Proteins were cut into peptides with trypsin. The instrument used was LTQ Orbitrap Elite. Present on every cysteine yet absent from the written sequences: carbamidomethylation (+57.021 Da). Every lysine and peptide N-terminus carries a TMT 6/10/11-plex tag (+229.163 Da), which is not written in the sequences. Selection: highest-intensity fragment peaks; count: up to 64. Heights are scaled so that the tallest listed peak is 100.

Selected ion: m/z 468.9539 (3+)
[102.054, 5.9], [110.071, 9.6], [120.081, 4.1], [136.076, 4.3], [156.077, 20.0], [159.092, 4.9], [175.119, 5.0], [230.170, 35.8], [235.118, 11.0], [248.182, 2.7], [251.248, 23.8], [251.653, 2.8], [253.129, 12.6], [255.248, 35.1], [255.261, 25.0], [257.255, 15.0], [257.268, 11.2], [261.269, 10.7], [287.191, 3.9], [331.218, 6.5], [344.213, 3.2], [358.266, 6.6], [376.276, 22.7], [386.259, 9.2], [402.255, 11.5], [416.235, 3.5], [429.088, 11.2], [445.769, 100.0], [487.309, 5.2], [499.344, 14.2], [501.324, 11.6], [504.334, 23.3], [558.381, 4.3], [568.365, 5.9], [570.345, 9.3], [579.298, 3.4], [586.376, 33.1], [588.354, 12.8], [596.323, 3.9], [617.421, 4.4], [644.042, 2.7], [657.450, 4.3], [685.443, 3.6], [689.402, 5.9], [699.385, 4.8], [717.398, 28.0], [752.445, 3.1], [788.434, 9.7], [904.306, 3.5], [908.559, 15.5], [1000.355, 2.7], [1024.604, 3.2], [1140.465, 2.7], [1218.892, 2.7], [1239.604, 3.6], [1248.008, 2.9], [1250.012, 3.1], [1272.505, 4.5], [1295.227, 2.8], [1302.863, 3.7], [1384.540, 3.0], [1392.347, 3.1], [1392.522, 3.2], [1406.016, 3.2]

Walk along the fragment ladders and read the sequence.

The precursor ion (m/z 468.9539, charge 3+) has a neutral mass of 1403.840 Da.

The y series goes from the C-terminus, and its starting value is water plus a proton (19.018):
y1 376.276: +357.258 = K(+229.16)
y2 504.334: +128.058 = Q
y3 617.421: +113.087 = L/I
How far from the last y ion to MH+? 787.43 = an open gap

The b series is read from the N-terminus and starts from a proton (1.007):
b1 331.218: +330.211 = T with the terminal +229.16
b2 402.255: +71.037 = A
b3 501.324: +99.069 = V
b4 588.354: +87.030 = S
b5 717.398: +129.044 = E
b6 788.434: +71.036 = A
Whole peptide (MH+, less water) minus the last b ion: 598.40 = an open gap

The assignment is TAVSEAIQK, and calculation gives its mass as 1403.839 Da. The ladders do not distinguish L from I.

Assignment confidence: 99%
Annotation: [(230.17, "cleaved tag"), (717.40, "b(5)"), (504.33, "y(2)"), (376.28, "y(1)"), (588.35, "b(4)"), (501.32, "b(3)"), (402.26, "b(2)"), (788.43, "b(6)"), (570.35, "b(4)-H2O"), (358.27, "y(1)-H2O"), (331.22, "b(1)"), (102.05, "imm(E)"), (689.40, "a(5)"), (487.31, "y(2)-NH3"), (699.39, "b(5)-H2O"), (617.42, "y(3)")]